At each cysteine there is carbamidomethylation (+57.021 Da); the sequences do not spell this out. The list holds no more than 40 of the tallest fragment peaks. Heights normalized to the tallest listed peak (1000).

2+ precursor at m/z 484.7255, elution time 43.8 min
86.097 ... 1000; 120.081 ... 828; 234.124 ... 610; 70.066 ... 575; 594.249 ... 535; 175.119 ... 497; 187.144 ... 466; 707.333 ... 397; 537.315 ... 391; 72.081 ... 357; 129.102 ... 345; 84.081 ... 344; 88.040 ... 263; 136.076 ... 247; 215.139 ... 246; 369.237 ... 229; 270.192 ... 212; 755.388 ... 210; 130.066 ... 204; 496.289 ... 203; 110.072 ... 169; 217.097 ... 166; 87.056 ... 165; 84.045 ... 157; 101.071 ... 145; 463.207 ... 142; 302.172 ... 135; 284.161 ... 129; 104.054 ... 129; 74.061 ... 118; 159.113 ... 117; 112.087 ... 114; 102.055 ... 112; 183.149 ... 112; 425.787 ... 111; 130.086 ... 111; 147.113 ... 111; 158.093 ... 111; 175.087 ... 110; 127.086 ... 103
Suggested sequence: NFLMQCR (confidence 0.99)
Modified residues: only the fixed ones
Formula: C40H65N13O11S2
Calculated mass: 967.4368 Da
Precursor error: -0.4 ppm
Intensity explained: 45%
Cleavages seen: 4 of 6
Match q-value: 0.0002
Taxon: Dreissena polymorpha
Observed mass: 967.436 Da
Fragment annotation:
84.045: imm Q-NH3
86.097: imm L/I
87.056: a1
101.071: imm Q
104.054: imm M
112.087: imm R-NH3
120.081: imm F
158.093: y1-NH3
175.119: y1
234.124: a2
463.207: y3
594.249: y4
707.333: y5

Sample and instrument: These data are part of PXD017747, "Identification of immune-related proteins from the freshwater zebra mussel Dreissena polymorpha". Organism(s): Dreissena polymorpha. Proteolysis: trypsin. MS/MS acquired on Q Exactive HF.